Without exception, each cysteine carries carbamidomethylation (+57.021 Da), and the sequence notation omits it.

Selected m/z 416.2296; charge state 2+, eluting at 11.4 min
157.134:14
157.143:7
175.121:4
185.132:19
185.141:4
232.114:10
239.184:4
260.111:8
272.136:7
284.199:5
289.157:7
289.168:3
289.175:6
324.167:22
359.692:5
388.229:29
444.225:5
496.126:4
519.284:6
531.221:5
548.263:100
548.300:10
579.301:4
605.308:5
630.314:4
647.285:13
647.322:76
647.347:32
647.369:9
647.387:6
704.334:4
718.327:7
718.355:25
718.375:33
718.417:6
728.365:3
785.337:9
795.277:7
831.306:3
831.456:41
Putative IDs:
1. LAVCVNR (0.90)
Mods: only the fixed ones
Calculated mass: 830.4433 Da
Mass error: +1.7 ppm
Matched intensity: 69%
Bond coverage: 6 of 6
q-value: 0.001
Organism: Penaeus vannamei
Neutral mass: 830.445 Da
Ions assigned: 175.121 [y1 +R] | 289.157 [y2 +N] | 388.229 [y3 +V] | 548.263 [y4 +C] | 647.322 [y5 +V] | 324.167 [y5(2+)] | 718.375 [y6 +A] | 359.692 [y6(2+)] | 185.132 [b2 +LA] | 284.199 [b3 +V] | 444.225 [b4 +C] | 272.136 [y2-NH3] | 531.221 [y4-NH3] | 630.314 [y5-NH3] | 157.134 [a2] | 831.456 [prec] | 232.114 [int(VC-CO)] | 260.111 [int(VC)]

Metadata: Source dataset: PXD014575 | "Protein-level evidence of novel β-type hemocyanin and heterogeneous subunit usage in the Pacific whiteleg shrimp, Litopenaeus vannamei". The sample under study is from Penaeus vannamei. Recorded for this sample: material: hemolymph. Digestion of the proteins employed trypsin. Instrument: TripleTOF 5600.